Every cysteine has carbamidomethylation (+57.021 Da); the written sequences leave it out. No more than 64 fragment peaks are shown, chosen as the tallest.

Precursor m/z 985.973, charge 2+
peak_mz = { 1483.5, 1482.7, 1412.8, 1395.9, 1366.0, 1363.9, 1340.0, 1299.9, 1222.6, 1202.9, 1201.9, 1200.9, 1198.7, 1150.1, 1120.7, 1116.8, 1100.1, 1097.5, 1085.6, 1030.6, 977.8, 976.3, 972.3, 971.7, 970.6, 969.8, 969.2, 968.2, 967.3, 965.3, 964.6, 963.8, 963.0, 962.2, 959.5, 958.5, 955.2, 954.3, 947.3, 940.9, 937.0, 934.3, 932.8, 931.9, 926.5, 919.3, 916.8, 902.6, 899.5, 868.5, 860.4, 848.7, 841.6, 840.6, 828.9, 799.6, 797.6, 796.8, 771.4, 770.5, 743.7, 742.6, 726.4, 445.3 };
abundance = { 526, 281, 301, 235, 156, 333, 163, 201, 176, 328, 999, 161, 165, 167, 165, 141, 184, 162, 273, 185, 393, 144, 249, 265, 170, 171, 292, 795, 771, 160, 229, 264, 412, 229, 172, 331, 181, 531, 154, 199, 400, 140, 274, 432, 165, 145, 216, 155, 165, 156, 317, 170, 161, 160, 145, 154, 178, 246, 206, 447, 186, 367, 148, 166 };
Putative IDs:
1. NNEQFHPDFVAINPNSK	90%
Chemical formula: C87H127N25O28
Matched intensity: 16%
Bonds covered: 3 of 16
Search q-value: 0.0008
Residues the ladder does not order: N1-H6, P7-I12, P14-K17
Assignments: y4 at 445.3, b6 at 770.5, b6 isotope at 771.4, y9-H2O at 971.7, y11 at 1201.9, y11 isotope at 1202.9, b12 at 1412.8

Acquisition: The sample under study is from Selaginella moellendorffii. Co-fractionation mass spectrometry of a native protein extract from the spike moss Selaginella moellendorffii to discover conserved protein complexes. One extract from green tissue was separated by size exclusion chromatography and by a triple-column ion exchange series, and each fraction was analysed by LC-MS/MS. Sample details: run type: fraction series; material: green tissue; extract: native protein extract, size exclusion chromatography; fraction: SEC fraction 30. Proteolytic enzyme: trypsin. The instrument was Orbitrap Fusion Lumos. Fragment tolerance: 0.5 m/z.